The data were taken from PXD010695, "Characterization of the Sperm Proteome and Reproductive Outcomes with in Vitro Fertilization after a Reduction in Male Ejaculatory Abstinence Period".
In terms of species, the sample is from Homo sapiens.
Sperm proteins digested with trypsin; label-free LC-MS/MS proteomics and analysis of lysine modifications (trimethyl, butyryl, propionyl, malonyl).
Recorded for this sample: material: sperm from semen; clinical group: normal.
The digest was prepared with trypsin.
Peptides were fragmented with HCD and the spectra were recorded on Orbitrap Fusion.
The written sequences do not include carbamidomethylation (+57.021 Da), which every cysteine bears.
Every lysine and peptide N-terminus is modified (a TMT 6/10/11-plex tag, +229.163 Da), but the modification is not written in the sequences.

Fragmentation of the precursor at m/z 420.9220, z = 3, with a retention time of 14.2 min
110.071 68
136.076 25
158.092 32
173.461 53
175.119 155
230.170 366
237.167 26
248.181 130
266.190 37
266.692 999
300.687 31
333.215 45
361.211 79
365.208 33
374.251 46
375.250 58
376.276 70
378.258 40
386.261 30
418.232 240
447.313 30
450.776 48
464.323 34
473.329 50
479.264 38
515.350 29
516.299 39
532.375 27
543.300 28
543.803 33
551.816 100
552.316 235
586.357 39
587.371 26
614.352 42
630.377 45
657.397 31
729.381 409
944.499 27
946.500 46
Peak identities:
* 175.119 = y1 +R
* 532.375 = y2 +K
* 266.692 = y2^2
* 450.776 = y6^2
* 361.211 = b1 +M
* 418.232 = b2 +G
* 614.352 = b4 +PV
* 729.381 = b5 +D
* 158.092 = y1-17
* 515.350 = y2-17
* 630.377 = y3-17
* 333.215 = a1
* 586.357 = a4
* 230.170 = cleaved tag
Leading candidate: MGPVDKR
Confidence: 98%
Modifications: only the fixed ones
Formula: C49[13C]8H99N13[15N]2O14S
Theoretical neutral mass: 1259.7426 Da
Mass error: +1.3 ppm
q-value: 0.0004
Precursor neutral mass: 1259.744 Da